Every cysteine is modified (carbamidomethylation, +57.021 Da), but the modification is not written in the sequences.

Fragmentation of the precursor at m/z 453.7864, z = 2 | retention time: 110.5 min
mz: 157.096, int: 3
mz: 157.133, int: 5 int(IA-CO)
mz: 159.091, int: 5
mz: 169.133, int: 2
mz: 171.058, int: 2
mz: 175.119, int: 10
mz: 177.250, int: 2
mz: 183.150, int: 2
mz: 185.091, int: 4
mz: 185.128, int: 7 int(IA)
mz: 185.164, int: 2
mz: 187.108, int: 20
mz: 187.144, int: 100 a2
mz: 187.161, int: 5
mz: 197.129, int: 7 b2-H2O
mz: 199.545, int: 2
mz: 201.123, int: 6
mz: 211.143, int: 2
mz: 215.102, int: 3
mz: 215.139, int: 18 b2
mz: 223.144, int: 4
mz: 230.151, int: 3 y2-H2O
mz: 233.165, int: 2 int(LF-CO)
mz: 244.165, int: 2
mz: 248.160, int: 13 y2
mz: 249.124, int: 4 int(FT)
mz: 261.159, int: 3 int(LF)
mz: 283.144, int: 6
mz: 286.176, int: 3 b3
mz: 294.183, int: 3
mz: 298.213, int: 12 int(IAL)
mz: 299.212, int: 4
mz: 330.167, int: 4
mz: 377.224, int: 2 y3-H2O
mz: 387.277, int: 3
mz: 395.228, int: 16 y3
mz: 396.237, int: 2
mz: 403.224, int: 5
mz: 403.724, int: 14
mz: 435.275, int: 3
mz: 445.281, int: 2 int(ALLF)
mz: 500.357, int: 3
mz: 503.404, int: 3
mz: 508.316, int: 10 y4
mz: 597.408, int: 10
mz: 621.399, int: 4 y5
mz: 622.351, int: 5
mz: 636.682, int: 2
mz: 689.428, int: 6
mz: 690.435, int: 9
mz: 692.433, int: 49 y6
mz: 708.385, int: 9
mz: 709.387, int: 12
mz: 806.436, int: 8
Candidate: TIALLFTK - confident, 99%
Modifications: none
Formula: C44H75N9O11
Calculated monoisotopic mass: 905.5586 Da
Mass error: -0.4 ppm
Explained intensity: 58%
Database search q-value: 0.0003
From protein: Ornithine carbamoyltransferase (argF, O67607)
Organism: Aquifex aeolicus
Neutral mass: 905.558 Da

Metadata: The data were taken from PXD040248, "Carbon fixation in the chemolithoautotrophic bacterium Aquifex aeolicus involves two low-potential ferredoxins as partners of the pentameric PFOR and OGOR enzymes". Organism of origin: Aquifex aeolicus. Sample details: strain: VF5; material: cells; medium: SME mineral medium with thiosulfate under H2/CO2; time: late exponential phase; extract: total protein extract (5% SDS), S-Trap digestion. The proteins were cleaved with trypsin. Spectra were recorded on Q Exactive using HCD fragmentation.